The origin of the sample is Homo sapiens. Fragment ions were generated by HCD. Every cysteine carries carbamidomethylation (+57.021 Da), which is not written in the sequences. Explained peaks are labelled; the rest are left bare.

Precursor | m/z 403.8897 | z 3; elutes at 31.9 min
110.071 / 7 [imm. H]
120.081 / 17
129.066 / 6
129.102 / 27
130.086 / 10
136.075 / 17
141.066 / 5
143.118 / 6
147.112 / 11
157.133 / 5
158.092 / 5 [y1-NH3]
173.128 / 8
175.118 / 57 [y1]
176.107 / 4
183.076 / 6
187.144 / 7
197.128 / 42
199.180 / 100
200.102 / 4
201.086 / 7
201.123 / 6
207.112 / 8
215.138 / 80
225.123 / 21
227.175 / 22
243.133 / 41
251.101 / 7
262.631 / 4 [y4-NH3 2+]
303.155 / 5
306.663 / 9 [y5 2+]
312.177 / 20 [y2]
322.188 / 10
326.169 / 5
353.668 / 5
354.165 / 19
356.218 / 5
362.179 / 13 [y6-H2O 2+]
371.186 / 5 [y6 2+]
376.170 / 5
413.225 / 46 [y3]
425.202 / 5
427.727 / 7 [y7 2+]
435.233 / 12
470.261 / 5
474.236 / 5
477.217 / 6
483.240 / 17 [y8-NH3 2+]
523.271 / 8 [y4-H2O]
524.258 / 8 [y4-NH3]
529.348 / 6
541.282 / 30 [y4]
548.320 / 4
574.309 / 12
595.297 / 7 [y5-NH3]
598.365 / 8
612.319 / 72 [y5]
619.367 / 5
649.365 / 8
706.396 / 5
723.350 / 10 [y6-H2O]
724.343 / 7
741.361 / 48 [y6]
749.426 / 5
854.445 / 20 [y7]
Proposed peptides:
* ARQLEAQTHR (0.90)
PTMs: none
Elemental formula: C49H84N20O16
Share of listed intensity explained: 39%
Cleavages seen: 7 of 9
Neutral mass: 1208.647 Da